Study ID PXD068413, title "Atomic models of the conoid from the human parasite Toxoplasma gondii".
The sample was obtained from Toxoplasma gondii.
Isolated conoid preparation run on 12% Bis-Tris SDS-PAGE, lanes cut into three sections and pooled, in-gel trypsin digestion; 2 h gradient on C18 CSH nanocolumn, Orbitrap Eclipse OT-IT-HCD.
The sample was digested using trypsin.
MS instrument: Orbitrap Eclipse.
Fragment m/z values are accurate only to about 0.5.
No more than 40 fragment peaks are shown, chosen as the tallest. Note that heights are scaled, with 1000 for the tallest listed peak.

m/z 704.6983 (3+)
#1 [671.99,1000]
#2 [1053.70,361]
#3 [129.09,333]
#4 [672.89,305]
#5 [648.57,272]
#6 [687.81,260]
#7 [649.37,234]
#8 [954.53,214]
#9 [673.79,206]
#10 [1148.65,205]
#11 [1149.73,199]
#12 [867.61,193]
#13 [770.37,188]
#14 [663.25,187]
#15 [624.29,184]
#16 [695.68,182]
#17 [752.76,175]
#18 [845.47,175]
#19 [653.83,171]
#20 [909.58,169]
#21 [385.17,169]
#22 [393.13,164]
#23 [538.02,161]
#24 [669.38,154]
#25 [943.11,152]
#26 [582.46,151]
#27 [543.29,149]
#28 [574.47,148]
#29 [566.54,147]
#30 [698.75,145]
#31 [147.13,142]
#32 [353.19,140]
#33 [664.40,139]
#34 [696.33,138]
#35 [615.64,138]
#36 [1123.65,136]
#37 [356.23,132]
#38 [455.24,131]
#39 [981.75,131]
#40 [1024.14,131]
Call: KVADALATPPSGEEVKEENK, good, 90%
Chemical formula: C90H150N24O34
Cleavages seen: 6 of 19
Source protein: Signal peptidase complex catalytic subunit SEC11 (TGME49_280740, A0A125YQA1)
Measured neutral mass: 2111.073 Da
Order taken from the database: K1-V2, A3-A7, S11-N19
Explained peaks: [(147.13, "y1"), (1148.65, "y10"), (671.99, "y12++"), (943.11, "y18++"), (669.38, "b7"), (770.37, "b8"), (867.61, "b9"), (129.09, "y1-H2O"), (698.75, "parent-H2O+++")]